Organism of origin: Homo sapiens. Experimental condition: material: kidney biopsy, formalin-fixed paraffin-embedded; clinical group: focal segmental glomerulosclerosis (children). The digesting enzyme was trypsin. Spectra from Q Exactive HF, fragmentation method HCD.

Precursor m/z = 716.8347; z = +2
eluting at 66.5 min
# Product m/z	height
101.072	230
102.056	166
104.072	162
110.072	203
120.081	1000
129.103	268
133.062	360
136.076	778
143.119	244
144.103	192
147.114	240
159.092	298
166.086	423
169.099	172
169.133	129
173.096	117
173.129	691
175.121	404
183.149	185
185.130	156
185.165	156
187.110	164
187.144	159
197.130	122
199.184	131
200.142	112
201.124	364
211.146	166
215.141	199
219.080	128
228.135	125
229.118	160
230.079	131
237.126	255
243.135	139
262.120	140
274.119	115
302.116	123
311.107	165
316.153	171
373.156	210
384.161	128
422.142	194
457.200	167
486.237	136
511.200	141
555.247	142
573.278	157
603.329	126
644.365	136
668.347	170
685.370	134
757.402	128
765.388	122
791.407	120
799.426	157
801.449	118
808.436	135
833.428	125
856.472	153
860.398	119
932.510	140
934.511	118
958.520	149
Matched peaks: 102.056 = Imm-E, 120.081 = Imm-F, 136.076 = Imm-Y, 159.092 = Imm-W, 166.086 = y1, 173.129 = a2, 201.124 = b2, 237.126 = y2, 316.153 = b3, 373.156 = int(DWA), 384.161 = y3, 486.237 = int(DWAL), 555.247 = b5-H2O, 573.278 = b5, 668.347 = b6-H2O, 757.402 = b7, 860.398 = y7
Best candidate: TVDWALAEYM(+15.99)AF, probability 0.99
Molecular formula: C67H93N13O20S
Intensity explained: 41%
Backbone bonds with an ion: 7 of 11
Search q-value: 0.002
Observed mass: 1431.655 Da
Termini: one end was not made by the enzyme
Residues the ladder does not order: T1-V2, W4-A5, L6-A7, E8-Y9